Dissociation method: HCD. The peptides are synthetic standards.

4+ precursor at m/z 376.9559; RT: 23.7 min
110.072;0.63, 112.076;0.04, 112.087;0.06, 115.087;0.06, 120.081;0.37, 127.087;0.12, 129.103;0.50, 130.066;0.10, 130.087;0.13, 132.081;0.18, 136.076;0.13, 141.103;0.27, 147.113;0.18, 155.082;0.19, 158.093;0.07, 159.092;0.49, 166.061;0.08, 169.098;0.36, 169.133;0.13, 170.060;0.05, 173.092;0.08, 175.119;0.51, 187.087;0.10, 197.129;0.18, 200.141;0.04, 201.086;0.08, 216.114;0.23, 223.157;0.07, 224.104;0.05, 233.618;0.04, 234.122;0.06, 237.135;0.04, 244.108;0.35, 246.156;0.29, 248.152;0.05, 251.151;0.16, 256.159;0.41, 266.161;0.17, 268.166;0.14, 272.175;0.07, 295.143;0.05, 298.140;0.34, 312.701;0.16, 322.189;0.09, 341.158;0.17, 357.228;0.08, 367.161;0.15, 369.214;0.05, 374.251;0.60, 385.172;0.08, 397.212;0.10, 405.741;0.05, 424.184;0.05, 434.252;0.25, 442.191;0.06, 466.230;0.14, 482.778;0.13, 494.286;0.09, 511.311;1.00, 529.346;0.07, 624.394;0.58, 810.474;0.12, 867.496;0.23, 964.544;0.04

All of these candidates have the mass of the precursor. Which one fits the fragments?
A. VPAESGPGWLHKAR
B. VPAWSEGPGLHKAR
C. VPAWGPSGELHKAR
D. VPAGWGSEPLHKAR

Best fit: A

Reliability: very strong
Matched peaks: 110.072: immonium H; 112.087: immonium R-NH3; 127.087: int(GP-CO); 141.103: int(PA-CO); 155.082: int(GP); 158.093: y1-NH3; 159.092: immonium W; 169.098: int(PA); 169.133: a2; 173.092: int(AE-CO); 175.119: y1; 197.129: b2; 200.141: int(KA); 201.086: int(AE); 216.114: int(GW-CO); 223.157: int(LH-CO); 244.108: int(GW); 246.156: y2; 251.151: int(LH); 256.159: y4++; 266.161: int(HK); 268.166: b3; 298.140: int(PAE); 312.701: y5++; 322.189: y8+++; 357.228: y3-NH3; 369.214: a4; 374.251: y3; 385.172: int(PAES); 397.212: b4; 405.741: y6++; 434.252: y7++; 442.191: int(PAESG); 466.230: b5-H2O; 482.778: y8++; 494.286: y4-NH3; 511.311: y4; 624.394: y5; 810.474: y6; 867.496: y7; 964.544: y8